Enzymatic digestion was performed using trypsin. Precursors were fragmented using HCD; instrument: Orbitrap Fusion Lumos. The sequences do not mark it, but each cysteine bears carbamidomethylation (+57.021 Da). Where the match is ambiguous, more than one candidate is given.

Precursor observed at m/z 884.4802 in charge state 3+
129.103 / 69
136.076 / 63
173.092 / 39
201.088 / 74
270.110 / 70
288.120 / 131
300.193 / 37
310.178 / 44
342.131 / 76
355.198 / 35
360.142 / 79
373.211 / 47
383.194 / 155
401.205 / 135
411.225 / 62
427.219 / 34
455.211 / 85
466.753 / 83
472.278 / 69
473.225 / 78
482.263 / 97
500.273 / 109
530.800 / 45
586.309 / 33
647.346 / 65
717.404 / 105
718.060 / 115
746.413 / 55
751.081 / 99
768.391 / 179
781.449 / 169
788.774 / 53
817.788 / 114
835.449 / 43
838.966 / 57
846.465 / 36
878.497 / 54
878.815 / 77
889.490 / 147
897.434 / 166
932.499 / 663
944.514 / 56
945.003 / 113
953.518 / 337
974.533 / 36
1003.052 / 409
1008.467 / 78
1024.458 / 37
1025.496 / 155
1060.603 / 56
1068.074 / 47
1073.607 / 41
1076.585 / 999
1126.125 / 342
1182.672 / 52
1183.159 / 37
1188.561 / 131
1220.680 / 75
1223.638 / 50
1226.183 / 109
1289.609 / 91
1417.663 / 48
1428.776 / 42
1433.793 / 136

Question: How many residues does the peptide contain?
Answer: Residue count: 23.

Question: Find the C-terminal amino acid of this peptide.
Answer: Arginine (R).

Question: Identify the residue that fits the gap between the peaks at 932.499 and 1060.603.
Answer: The two peaks differ by 128.104; this matches lysine (K), residue mass 128.095.

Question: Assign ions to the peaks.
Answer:
136.076 → Y immonium
173.092 → a2
201.088 → b2
270.110 → b3-H2O
288.120 → b3
300.193 → int(SLV)
373.211 → a4
383.194 → b4-H2O
401.205 → b4
466.753 → y8^2
472.278 → a5
482.263 → b5-H2O
500.273 → b5
530.800 → y9^2
647.346 → b6
717.404 → y12^2
746.413 → b7
781.449 → y13^2
788.774 → y20^3
817.788 → y21^3
835.449 → y7
838.966 → y14^2
878.815 → prec-NH3^3
889.490 → y15^2
932.499 → y8
944.514 → y16-H2O^2
945.003 → y16-NH3^2
953.518 → y16^2
1003.052 → y17^2
1060.603 → y9
1068.074 → y18-NH3^2
1076.585 → y18^2
1126.125 → y19^2
1182.672 → y20^2
1226.183 → y21^2
1428.776 → b13
1433.793 → y12

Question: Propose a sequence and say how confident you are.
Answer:
1. AESLVFVQTDKPIYKPGQTVQFR (prob. 0.99)
Further peaks fit a co-eluting peptide: ETEILSGSWTEQTYQEGTQATYK (3+), giving y2 310.178, b3 360.142, y3 411.225, b4 473.225, b5 586.309, y7 768.391, y8 897.434, y9 1025.496, y10 1188.561, y11 1289.609, y12 1417.663